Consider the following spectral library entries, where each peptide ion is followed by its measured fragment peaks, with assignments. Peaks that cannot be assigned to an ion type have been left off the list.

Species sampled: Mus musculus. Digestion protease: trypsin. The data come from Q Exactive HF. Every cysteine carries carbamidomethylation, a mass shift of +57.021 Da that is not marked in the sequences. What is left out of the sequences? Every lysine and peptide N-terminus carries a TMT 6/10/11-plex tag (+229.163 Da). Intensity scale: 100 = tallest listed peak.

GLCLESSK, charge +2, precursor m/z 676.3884
133.043	3.8 = imm C(cam),
230.171	100.0 = intact tag,
246.127	4.1 = internal LC-CO,
259.197	12.0 = a1,
274.122	5.9 = internal LC,
287.192	35.7 = b1,
372.281	25.0 = a2,
376.276	24.9 = y1,
400.276	21.7 = b2,
463.309	18.1 = y2,
532.312	18.4 = a3,
550.341	29.6 = y3,
560.307	42.9 = b3,
645.399	11.8 = a4,
661.374	4.8 = y4-H2O,
673.391	18.8 = b4,
679.384	17.8 = y4,
774.442	10.9 = a5,
792.469	14.7 = y5,
802.435	29.5 = b5,
861.474	5.9 = a6,
889.468	11.3 = b6,
948.504	4.4 = a7,
952.504	13.8 = y6,
976.502	3.5 = b7,
1065.582	4.0 = y7
Match confidence: almost certain, 99%